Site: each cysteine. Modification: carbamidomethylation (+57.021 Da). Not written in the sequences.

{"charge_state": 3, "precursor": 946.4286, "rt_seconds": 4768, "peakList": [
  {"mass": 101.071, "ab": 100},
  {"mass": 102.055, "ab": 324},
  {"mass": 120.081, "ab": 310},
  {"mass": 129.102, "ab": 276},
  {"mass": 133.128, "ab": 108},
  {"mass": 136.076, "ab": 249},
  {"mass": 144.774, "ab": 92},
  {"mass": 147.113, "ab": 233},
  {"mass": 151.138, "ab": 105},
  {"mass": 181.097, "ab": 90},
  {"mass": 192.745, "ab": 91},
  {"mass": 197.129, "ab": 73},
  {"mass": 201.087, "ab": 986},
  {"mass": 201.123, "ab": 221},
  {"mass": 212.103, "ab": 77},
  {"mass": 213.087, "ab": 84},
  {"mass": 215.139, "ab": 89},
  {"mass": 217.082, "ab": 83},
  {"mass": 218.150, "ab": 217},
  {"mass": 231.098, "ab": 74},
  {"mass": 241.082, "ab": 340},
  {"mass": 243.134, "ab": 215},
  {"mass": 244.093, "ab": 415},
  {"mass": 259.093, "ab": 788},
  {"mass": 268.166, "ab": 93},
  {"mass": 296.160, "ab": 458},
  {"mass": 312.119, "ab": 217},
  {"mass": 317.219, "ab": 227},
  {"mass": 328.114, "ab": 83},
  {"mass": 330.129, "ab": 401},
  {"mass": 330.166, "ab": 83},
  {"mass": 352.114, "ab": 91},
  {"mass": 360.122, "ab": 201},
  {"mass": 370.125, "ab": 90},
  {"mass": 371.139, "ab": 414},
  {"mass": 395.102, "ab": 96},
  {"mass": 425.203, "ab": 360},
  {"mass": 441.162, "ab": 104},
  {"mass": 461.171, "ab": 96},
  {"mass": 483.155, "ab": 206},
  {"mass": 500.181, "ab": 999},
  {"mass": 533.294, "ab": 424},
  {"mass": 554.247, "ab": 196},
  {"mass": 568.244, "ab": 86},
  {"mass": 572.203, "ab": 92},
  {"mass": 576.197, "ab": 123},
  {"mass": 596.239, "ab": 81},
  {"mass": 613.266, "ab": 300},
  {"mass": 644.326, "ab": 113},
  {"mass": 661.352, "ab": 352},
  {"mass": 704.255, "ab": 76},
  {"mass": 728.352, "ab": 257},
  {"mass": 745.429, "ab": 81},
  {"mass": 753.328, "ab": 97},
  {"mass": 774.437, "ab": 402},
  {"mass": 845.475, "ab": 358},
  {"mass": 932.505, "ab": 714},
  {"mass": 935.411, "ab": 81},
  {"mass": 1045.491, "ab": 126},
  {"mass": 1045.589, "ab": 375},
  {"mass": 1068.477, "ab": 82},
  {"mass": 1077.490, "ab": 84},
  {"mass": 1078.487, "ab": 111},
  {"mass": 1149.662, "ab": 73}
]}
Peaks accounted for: 147.113 [y1 +K] | 218.150 [y2 +A] | 317.219 [y3 +V] | 533.294 [y5 +SE] | 661.352 [y6 +Q] | 774.437 [y7 +I] | 845.475 [y8 +A] | 932.505 [y9 +S] | 1045.589 [y10 +L] | 129.102 [y1-H2O] | 201.123 [y2-NH3] | 644.326 [y6-NH3] | 296.160 [b3-NH3] | 425.203 [b4-NH3] | 554.247 [b5-NH3] | 101.071 [a1] | 312.119 [internal AEE-H2O] | 330.129 [internal AEE] | 102.055 [imm(E)]
Proposed peptide: QLAEEEPMDTDQGNSM[Oxidation]LSAIQSEVAK
Conf.: 45%
Close rivals: QLAEEEPM[Oxidation]DTDQGNSMLSAIQSEVAK (45%)
Same sequence; the site is what is uncertain.
Protein: Ubiquitin carboxyl-terminal hydrolase isozyme L5 (UCHL5, Q9Y5K5); Location: 241-266; Species: Homo sapiens

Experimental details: Sample organism: Homo sapiens. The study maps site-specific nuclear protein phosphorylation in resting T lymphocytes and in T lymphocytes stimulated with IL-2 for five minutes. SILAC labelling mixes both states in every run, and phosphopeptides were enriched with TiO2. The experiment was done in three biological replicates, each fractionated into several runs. Experimental condition: material: T lymphocyte nuclei; silac mix: resting vs IL-2 stimulated 5 min. Peptides were produced with trypsin as the protease. Spectra were acquired by HCD fragmentation.